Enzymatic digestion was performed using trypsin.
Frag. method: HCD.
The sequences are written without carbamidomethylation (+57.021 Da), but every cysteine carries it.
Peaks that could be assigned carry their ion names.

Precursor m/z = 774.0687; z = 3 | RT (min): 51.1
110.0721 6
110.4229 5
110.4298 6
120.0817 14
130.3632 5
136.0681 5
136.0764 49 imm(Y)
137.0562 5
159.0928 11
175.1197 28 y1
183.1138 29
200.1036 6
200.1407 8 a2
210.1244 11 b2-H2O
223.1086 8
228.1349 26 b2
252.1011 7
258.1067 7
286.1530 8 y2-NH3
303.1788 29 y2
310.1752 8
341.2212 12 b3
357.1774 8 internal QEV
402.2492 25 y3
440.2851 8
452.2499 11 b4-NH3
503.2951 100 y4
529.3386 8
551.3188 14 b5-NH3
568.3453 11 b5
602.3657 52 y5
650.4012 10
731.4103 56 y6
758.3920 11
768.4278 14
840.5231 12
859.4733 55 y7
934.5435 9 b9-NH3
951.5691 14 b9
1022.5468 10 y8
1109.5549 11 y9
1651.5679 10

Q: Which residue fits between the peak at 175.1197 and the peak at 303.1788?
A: Spacing 128.0591 -> glutamine (Q), residue mass 128.0586.

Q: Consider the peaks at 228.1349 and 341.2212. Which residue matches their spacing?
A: The match is leucine or isoleucine (L/I): gap 113.0863, residue mass 113.0841.

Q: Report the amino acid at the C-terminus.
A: Arginine [R].

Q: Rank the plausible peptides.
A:
1. QVIQVVLNGMESYQEVTVQR, fairly high